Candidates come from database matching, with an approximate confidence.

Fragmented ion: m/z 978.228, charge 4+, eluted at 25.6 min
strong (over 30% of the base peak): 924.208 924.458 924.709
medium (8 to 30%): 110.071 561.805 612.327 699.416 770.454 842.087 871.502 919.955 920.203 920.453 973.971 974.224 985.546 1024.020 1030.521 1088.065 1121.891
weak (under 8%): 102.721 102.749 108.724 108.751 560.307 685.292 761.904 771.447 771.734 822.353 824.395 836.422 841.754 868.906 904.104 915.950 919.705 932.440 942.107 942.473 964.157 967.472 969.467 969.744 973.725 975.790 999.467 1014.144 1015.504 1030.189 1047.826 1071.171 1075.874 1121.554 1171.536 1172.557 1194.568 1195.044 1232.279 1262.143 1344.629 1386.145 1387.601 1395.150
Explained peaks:
699.416: y6
770.454: y7
871.502: y8
985.546: y9
561.805: y10++
612.327: y11++
761.904: y14++
942.473: y17++
1024.020: y18++
1088.065: y19++
1262.143: y22++
841.754: y22+++
1030.189: y27+++
1075.874: y28+++
1121.554: y29+++
924.208: y32++++
685.292: b6
822.353: b7
1387.601: b12
932.440: b16++
1194.568: b20++
975.790: b25+++
1071.171: b28+++
1015.504: y18-NH3++
1386.145: b24-NH3++
973.725: prec-H2O++++
973.971: prec-NH3++++
110.071: immonium H
842.087: y22+++ 13C
924.458: y32++++ 13C
924.709: y32++++ 13C2
974.224: prec-NH3++++ 13C
1030.521: y27+++ 13C
1121.891: y29+++ 13C
Ranked matches:
1. TDPSFHHTVYMAPNHKYFVDVAETHNTAPVTNLR (probable, 90%)
Matched intensity: 76%; Bond coverage: 15 of 33; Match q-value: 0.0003; Species: Cellulophaga lytica; Order taken from the database: T1-D2, P3-F5, T8-A12, P13-H15, F18-D20, V21-E23, P29-R34

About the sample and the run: The study covers Cellulophaga lytica and Pseudosulfitobacter pseudonitzschiae. The sample: material: cells from agar colonies; medium: RMAR agar (1.2% agar). The digest was prepared with trypsin. Fragment spectra were generated by HCD and measured on Orbitrap Exploris 480.